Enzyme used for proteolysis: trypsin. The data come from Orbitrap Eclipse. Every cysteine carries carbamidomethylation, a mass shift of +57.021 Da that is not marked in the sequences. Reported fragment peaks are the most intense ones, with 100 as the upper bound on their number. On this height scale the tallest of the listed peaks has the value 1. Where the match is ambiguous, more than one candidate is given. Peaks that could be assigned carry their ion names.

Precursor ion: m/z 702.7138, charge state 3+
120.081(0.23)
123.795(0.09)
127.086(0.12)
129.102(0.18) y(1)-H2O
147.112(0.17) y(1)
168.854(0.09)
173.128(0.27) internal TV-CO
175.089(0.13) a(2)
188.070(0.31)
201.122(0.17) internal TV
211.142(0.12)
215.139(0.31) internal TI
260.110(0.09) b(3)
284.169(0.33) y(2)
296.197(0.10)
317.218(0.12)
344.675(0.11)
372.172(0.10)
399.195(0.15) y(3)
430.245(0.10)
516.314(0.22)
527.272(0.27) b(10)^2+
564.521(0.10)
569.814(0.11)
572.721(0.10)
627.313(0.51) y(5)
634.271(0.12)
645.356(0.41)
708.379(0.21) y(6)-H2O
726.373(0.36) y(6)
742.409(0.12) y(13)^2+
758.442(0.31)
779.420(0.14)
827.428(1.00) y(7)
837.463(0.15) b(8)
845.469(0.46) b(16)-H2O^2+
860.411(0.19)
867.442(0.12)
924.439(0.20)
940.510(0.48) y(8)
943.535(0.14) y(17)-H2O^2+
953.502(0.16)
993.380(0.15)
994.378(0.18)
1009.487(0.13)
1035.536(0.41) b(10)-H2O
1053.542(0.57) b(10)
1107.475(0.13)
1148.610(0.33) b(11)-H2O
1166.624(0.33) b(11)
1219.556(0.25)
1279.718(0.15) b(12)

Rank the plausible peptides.
AMGILHTIDTILTVVEDHK (confidence 99%)

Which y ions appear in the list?
y1, y2, y3, y5, y6, y7, y8 and y13.

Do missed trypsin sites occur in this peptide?
None.